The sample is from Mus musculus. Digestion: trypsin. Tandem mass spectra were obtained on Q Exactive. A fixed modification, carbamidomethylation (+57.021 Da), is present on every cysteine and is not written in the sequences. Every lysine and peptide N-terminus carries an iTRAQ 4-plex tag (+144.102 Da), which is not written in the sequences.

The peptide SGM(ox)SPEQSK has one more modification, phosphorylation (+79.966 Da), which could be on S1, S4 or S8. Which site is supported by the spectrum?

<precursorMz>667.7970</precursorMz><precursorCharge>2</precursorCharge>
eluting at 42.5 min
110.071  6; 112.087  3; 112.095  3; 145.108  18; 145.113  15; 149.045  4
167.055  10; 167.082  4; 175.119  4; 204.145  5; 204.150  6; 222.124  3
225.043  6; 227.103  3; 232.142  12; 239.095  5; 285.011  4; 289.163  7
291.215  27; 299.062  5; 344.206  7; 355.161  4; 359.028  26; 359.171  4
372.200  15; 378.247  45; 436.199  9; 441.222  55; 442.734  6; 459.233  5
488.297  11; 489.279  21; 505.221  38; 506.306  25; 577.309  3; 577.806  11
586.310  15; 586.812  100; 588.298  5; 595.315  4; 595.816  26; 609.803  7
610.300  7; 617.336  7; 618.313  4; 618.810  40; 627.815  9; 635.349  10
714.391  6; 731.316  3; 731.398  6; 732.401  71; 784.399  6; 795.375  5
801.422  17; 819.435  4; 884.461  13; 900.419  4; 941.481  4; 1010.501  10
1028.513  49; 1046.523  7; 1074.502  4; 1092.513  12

The ions b1 at 232.142, b2 at 289.163 and b3 at 436.199 fit S4 and not S1. A modification at S4 accounts for y2 at 378.247, y3 at 506.306 and y5 at 732.401, whereas one at S8 does not. So it is S4: SGM(ox)S(ph)PEQSK.

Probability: 99%
Ions assigned:
* 145.108 = cleaved tag
* 204.145 = a1
* 227.103 = int(PE)
* 232.142 = b1
* 289.163 = b2
* 291.215 = y1
* 355.161 = int(PEQ)
* 372.200 = b3-CH4SO
* 378.247 = y2
* 436.199 = b3
* 488.297 = y3-H2O
* 489.279 = y3-NH3
* 505.221 = b4-H3PO4
* 506.306 = y3
* 617.336 = y4-H2O
* 618.810 = precursor-H3PO4++
* 635.349 = y4
* 714.391 = y5-H2O
* 731.316 = b6-H3PO4
* 732.401 = y5
* 801.422 = y6-H3PO4